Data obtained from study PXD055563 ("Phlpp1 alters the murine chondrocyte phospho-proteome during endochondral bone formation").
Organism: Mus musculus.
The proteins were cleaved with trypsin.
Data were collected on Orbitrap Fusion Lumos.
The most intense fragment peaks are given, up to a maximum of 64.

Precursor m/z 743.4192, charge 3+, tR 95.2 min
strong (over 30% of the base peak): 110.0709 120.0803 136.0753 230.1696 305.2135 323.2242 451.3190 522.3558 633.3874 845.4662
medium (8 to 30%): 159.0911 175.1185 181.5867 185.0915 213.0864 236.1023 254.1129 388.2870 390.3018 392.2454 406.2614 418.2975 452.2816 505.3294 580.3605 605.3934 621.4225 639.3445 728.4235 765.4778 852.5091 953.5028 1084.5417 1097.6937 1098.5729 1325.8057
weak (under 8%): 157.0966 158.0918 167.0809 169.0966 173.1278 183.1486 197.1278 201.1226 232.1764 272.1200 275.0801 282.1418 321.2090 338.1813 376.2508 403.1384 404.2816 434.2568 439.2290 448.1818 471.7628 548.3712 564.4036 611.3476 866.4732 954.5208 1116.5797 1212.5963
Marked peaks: y1 = 451.3190, y2 = 522.3558, y3 = 621.4225, y5 = 765.4778, y6 = 852.5091, b1 = 392.2454, b2 = 505.3294, b3 = 633.3874, b5 = 845.4662, b8 = 1116.5797, b8-18 = 1098.5729, a3 = 605.3934, int(PS-28) = 157.0966, int(PS-18) = 167.0809, int(IS-28) = 173.1278, int(PS) = 185.0915, int(IS) = 201.1226, int(PD) = 213.0864, imm(F) = 120.0803, cleaved tag = 305.2135
Proposed sequence: [TMTpro]-SLQPDPSSFISGSVAK[TMTpro], almost certain
Precursor error: +0.6 ppm | Backbone bonds with an ion: 10 of 15 | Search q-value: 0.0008 | Source protein: RalBP1-associated Eps domain-containing protein 2 (Reps2, Q80XA6) | Residues: 278-293 | Protein's organism: Mus musculus | Observed mass: 2227.236 Da | Order not shown by the fragments: P4-D5, P6-S8, F9-I10, G12-S13